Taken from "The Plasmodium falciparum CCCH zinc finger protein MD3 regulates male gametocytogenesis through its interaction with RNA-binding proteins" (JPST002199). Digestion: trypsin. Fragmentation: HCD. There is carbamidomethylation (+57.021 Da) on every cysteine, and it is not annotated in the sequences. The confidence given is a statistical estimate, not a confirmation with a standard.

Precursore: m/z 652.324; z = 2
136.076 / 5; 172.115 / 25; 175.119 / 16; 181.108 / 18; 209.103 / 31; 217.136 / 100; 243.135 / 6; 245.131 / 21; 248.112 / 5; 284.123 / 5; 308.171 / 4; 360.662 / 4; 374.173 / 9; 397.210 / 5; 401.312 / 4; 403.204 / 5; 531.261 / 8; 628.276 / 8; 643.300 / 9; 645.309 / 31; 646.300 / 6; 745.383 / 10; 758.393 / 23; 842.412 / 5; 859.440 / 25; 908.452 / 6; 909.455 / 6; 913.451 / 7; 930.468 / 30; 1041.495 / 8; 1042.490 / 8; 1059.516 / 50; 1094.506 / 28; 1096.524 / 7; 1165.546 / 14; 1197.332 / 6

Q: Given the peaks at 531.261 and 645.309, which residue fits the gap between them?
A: It works out to 114.048, which fits asparagine (N) (residue mass 114.043).

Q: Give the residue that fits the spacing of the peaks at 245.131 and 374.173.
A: Observed 129.042, residue mass 129.043, matched to glutamate (E).

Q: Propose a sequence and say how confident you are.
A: MIEATLNQNNR
Certainty: 99%

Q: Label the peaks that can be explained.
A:
217.136: a2+
1059.516: y9+
645.309: y5+
930.468: y8+
859.440: y7+
758.393: y6+
245.131: b2+
175.119: y1+
374.173: b3+
1042.490: y9-NH3+
1041.495: y9-H2O+
531.261: y4+
628.276: y5-NH3+
913.451: y8-NH3+
243.135: IE internal
842.412: y7-NH3+
403.204: y3+

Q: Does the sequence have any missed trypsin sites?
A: No missed sites.

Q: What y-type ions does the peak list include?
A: y1, y3, y4, y5, y6, y7, y8 and y9.

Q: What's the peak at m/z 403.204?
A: The peak at m/z 403.204 is assigned to y3+, which represents the last 3 residues (NNR), charge 1+.

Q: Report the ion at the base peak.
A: The m/z 217.136 peak is a2+, meaning the first 2 residues (MI), charge 1+, minus CO.